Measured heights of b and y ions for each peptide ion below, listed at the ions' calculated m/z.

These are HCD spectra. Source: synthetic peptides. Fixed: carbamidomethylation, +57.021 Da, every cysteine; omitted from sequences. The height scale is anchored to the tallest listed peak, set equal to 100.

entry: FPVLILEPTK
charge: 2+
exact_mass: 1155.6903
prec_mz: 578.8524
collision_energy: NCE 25
ms2:
- {Mz: 1009.629, abundance: 6, ann: "y9"}
- {Mz: 912.576, abundance: 34, ann: "y8"}
- {Mz: 909.544, abundance: 1, ann: "b8"}
- {Mz: 813.508, abundance: 44, ann: "y7"}
- {Mz: 812.492, abundance: 6, ann: "b7"}
- {Mz: 700.424, abundance: 34, ann: "y6"}
- {Mz: 683.449, abundance: 5, ann: "b6"}
- {Mz: 587.340, abundance: 27, ann: "y5"}
- {Mz: 570.365, abundance: 12, ann: "b5"}
- {Mz: 505.318, abundance: 100, ann: "y9²⁺"}
- {Mz: 474.256, abundance: 12, ann: "y4"}
- {Mz: 457.281, abundance: 17, ann: "b4"}
- {Mz: 456.792, abundance: 4, ann: "y8²⁺"}
- {Mz: 407.258, abundance: 1, ann: "y7²⁺"}
- {Mz: 350.716, abundance: 1, ann: "y6²⁺"}
- {Mz: 345.213, abundance: 20, ann: "y3"}
- {Mz: 344.197, abundance: 24, ann: "b3"}
- {Mz: 248.160, abundance: 1, ann: "y2"}
- {Mz: 245.128, abundance: 33, ann: "b2"}
- {Mz: 147.113, abundance: 4, ann: "y1"}

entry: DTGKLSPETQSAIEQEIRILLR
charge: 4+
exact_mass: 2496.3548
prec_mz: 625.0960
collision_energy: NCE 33
ms2:
- {Mz: 1215.585, abundance: 1, ann: "b12"}
- {Mz: 1048.589, abundance: 2, ann: "y18²⁺"}
- {Mz: 948.531, abundance: 2, ann: "y16²⁺"}
- {Mz: 929.457, abundance: 5, ann: "b9"}
- {Mz: 900.005, abundance: 2, ann: "y15²⁺"}
- {Mz: 835.483, abundance: 13, ann: "y14²⁺"}
- {Mz: 828.410, abundance: 16, ann: "b8"}
- {Mz: 784.960, abundance: 22, ann: "y13²⁺"}
- {Mz: 761.101, abundance: 3, ann: "y20³⁺"}
- {Mz: 720.930, abundance: 100, ann: "y12²⁺"}
- {Mz: 699.395, abundance: 2, ann: "y18³⁺"}
- {Mz: 677.414, abundance: 44, ann: "y11²⁺"}
- {Mz: 641.896, abundance: 44, ann: "y10²⁺"}
- {Mz: 632.690, abundance: 4, ann: "y16³⁺"}
- {Mz: 602.314, abundance: 21, ann: "b6"}
- {Mz: 600.339, abundance: 1, ann: "y15³⁺"}
- {Mz: 585.354, abundance: 25, ann: "y9²⁺"}
- {Mz: 572.778, abundance: 2, ann: "b11²⁺"}
- {Mz: 520.832, abundance: 11, ann: "y8²⁺"}
- {Mz: 515.282, abundance: 5, ann: "b5"}
- {Mz: 465.232, abundance: 6, ann: "b9²⁺"}
- {Mz: 456.803, abundance: 1, ann: "y7²⁺"}
- {Mz: 414.709, abundance: 2, ann: "b8²⁺"}
- {Mz: 402.198, abundance: 3, ann: "b4"}
- {Mz: 401.287, abundance: 1, ann: "y3"}
- {Mz: 392.282, abundance: 5, ann: "y6²⁺"}
- {Mz: 350.187, abundance: 1, ann: "b7²⁺"}
- {Mz: 288.203, abundance: 1, ann: "y2"}
- {Mz: 217.082, abundance: 10, ann: "b2"}
- {Mz: 175.119, abundance: 11, ann: "y1"}

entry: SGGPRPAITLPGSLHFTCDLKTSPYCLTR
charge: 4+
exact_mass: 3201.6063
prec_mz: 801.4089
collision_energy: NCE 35
ms2:
- {Mz: 1614.761, abundance: 9, ann: "y13"}
- {Mz: 1304.732, abundance: 20, ann: "b14"}
- {Mz: 1191.648, abundance: 13, ann: "b13"}
- {Mz: 1127.043, abundance: 15, ann: "y19²⁺"}
- {Mz: 1125.572, abundance: 26, ann: "y9"}
- {Mz: 997.477, abundance: 100, ann: "y8"}
- {Mz: 982.986, abundance: 34, ann: "b19²⁺"}
- {Mz: 950.542, abundance: 45, ann: "b10"}
- {Mz: 949.948, abundance: 16, ann: "y15²⁺"}
- {Mz: 896.429, abundance: 64, ann: "y7"}
- {Mz: 885.451, abundance: 14, ann: "b25³⁺"}
- {Mz: 837.458, abundance: 54, ann: "b9"}
- {Mz: 809.397, abundance: 74, ann: "y6"}
- {Mz: 736.410, abundance: 43, ann: "b8"}
- {Mz: 721.399, abundance: 23, ann: "b15²⁺"}
- {Mz: 712.345, abundance: 21, ann: "y5"}
- {Mz: 700.340, abundance: 9, ann: "y17³⁺"}
- {Mz: 623.326, abundance: 22, ann: "b7"}
- {Mz: 596.328, abundance: 11, ann: "b13²⁺"}
- {Mz: 549.281, abundance: 21, ann: "y4"}
- {Mz: 455.236, abundance: 13, ann: "b5"}
- {Mz: 405.202, abundance: 11, ann: "y6²⁺"}
- {Mz: 389.251, abundance: 15, ann: "y3"}
- {Mz: 202.082, abundance: 10, ann: "b3"}
- {Mz: 175.119, abundance: 54, ann: "y1"}

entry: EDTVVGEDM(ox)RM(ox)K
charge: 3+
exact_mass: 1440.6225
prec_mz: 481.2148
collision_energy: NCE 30
ms2:
- {Mz: 997.444, abundance: 4, ann: "y8"}
- {Mz: 898.376, abundance: 11, ann: "y7"}
- {Mz: 712.312, abundance: 4, ann: "y5"}
- {Mz: 656.797, abundance: 7, ann: "y11²⁺"}
- {Mz: 599.284, abundance: 13, ann: "y10²⁺"}
- {Mz: 597.285, abundance: 5, ann: "y4"}
- {Mz: 548.760, abundance: 22, ann: "y9²⁺"}
- {Mz: 499.226, abundance: 100, ann: "y8²⁺"}
- {Mz: 449.691, abundance: 75, ann: "y7²⁺"}
- {Mz: 421.181, abundance: 5, ann: "y6²⁺"}
- {Mz: 356.659, abundance: 5, ann: "y5²⁺"}
- {Mz: 346.124, abundance: 1, ann: "b3"}
- {Mz: 299.146, abundance: 6, ann: "y4²⁺"}
- {Mz: 245.077, abundance: 7, ann: "b2"}
- {Mz: 147.113, abundance: 9, ann: "y1"}

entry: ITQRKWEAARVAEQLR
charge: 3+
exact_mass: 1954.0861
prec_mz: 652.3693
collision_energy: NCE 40
ms2:
- {Mz: 1084.590, abundance: 4, ann: "b9"}
- {Mz: 1013.553, abundance: 6, ann: "b8"}
- {Mz: 942.516, abundance: 14, ann: "b7"}
- {Mz: 890.995, abundance: 6, ann: "b15²⁺"}
- {Mz: 834.452, abundance: 20, ann: "b14²⁺"}
- {Mz: 813.473, abundance: 6, ann: "b6"}
- {Mz: 770.423, abundance: 34, ann: "b13²⁺"}
- {Mz: 728.905, abundance: 38, ann: "y12²⁺"}
- {Mz: 715.410, abundance: 44, ann: "y6"}
- {Mz: 705.902, abundance: 6, ann: "b12²⁺"}
- {Mz: 670.383, abundance: 3, ann: "b11²⁺"}
- {Mz: 664.857, abundance: 40, ann: "y11²⁺"}
- {Mz: 627.394, abundance: 13, ann: "b5"}
- {Mz: 620.849, abundance: 16, ann: "b10²⁺"}
- {Mz: 616.341, abundance: 52, ann: "y5"}
- {Mz: 571.817, abundance: 15, ann: "y10²⁺"}
- {Mz: 545.304, abundance: 14, ann: "y4"}
- {Mz: 542.799, abundance: 3, ann: "b9²⁺"}
- {Mz: 507.296, abundance: 61, ann: "y9²⁺"}
- {Mz: 499.299, abundance: 13, ann: "b4"}
- {Mz: 471.778, abundance: 10, ann: "y8²⁺"}
- {Mz: 471.761, abundance: 10, ann: "b7²⁺"}
- {Mz: 436.259, abundance: 5, ann: "y7²⁺"}
- {Mz: 416.262, abundance: 31, ann: "y3"}
- {Mz: 407.240, abundance: 4, ann: "b6²⁺"}
- {Mz: 288.203, abundance: 9, ann: "y2"}
- {Mz: 215.139, abundance: 10, ann: "b2"}
- {Mz: 175.119, abundance: 100, ann: "y1"}

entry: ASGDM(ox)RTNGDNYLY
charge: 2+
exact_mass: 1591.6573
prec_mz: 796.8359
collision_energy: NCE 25
ms2:
- {Mz: 1411.591, abundance: 3, ann: "b13"}
- {Mz: 1298.507, abundance: 26, ann: "b12"}
- {Mz: 1262.547, abundance: 1, ann: "y10"}
- {Mz: 1135.443, abundance: 15, ann: "b11"}
- {Mz: 1021.400, abundance: 8, ann: "b10"}
- {Mz: 906.373, abundance: 2, ann: "b9"}
- {Mz: 849.352, abundance: 6, ann: "b8"}
- {Mz: 761.317, abundance: 1, ann: "y13²⁺"}
- {Mz: 735.309, abundance: 2, ann: "b7"}
- {Mz: 717.801, abundance: 2, ann: "y12²⁺"}
- {Mz: 706.299, abundance: 28, ann: "b13²⁺"}
- {Mz: 689.291, abundance: 4, ann: "y11²⁺"}
- {Mz: 649.757, abundance: 100, ann: "b12²⁺"}
- {Mz: 634.261, abundance: 3, ann: "b6"}
- {Mz: 568.225, abundance: 32, ann: "b11²⁺"}
- {Mz: 511.204, abundance: 1, ann: "b10²⁺"}
- {Mz: 458.229, abundance: 3, ann: "y3"}
- {Mz: 331.125, abundance: 3, ann: "b4"}
- {Mz: 295.165, abundance: 28, ann: "y2"}
- {Mz: 182.081, abundance: 8, ann: "y1"}
- {Mz: 159.076, abundance: 2, ann: "b2"}

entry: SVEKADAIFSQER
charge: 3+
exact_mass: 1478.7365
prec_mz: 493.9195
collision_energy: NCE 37
ms2:
- {Mz: 1036.506, abundance: 6, ann: "y9"}
- {Mz: 965.469, abundance: 3, ann: "y8"}
- {Mz: 850.442, abundance: 4, ann: "y7"}
- {Mz: 814.430, abundance: 6, ann: "b8"}
- {Mz: 779.405, abundance: 4, ann: "y6"}
- {Mz: 701.346, abundance: 28, ann: "b7"}
- {Mz: 666.321, abundance: 100, ann: "y5"}
- {Mz: 630.309, abundance: 14, ann: "b6"}
- {Mz: 519.252, abundance: 85, ann: "y4"}
- {Mz: 432.220, abundance: 20, ann: "y3"}
- {Mz: 333.664, abundance: 2, ann: "y5²⁺"}
- {Mz: 316.150, abundance: 4, ann: "b3"}
- {Mz: 304.162, abundance: 9, ann: "y2"}
- {Mz: 260.130, abundance: 1, ann: "y4²⁺"}
- {Mz: 258.145, abundance: 6, ann: "b5²⁺"}
- {Mz: 187.108, abundance: 12, ann: "b2"}
- {Mz: 175.119, abundance: 28, ann: "y1"}

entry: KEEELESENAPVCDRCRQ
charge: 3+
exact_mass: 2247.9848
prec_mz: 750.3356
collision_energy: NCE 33
ms2:
- {Mz: 1159.511, abundance: 2, ann: "b10"}
- {Mz: 1090.488, abundance: 2, ann: "y8"}
- {Mz: 1088.474, abundance: 2, ann: "b9"}
- {Mz: 1060.952, abundance: 83, ann: "y17²⁺"}
- {Mz: 1051.965, abundance: 17, ann: "b17²⁺"}
- {Mz: 996.431, abundance: 100, ann: "y16²⁺"}
- {Mz: 974.431, abundance: 7, ann: "b8"}
- {Mz: 973.915, abundance: 3, ann: "b16²⁺"}
- {Mz: 931.910, abundance: 42, ann: "y15²⁺"}
- {Mz: 867.388, abundance: 66, ann: "y14²⁺"}
- {Mz: 845.389, abundance: 4, ann: "b7"}
- {Mz: 810.846, abundance: 80, ann: "y13²⁺"}
- {Mz: 758.357, abundance: 9, ann: "b6"}
- {Mz: 746.325, abundance: 88, ann: "y12²⁺"}
- {Mz: 734.336, abundance: 2, ann: "y5"}
- {Mz: 702.809, abundance: 16, ann: "y11²⁺"}
- {Mz: 638.288, abundance: 37, ann: "y10²⁺"}
- {Mz: 629.314, abundance: 10, ann: "b5"}
- {Mz: 619.309, abundance: 26, ann: "y4"}
- {Mz: 581.266, abundance: 19, ann: "y9²⁺"}
- {Mz: 580.259, abundance: 3, ann: "b10²⁺"}
- {Mz: 545.748, abundance: 24, ann: "y8²⁺"}
- {Mz: 544.741, abundance: 1, ann: "b9²⁺"}
- {Mz: 516.230, abundance: 11, ann: "b4"}
- {Mz: 497.221, abundance: 1, ann: "y7²⁺"}
- {Mz: 463.208, abundance: 9, ann: "y3"}
- {Mz: 447.687, abundance: 3, ann: "y6²⁺"}
- {Mz: 423.198, abundance: 1, ann: "b7²⁺"}
- {Mz: 387.187, abundance: 15, ann: "b3"}
- {Mz: 367.672, abundance: 3, ann: "y5²⁺"}
- {Mz: 310.158, abundance: 36, ann: "y4²⁺"}
- {Mz: 303.178, abundance: 6, ann: "y2"}
- {Mz: 258.145, abundance: 24, ann: "b2"}
- {Mz: 147.076, abundance: 7, ann: "y1"}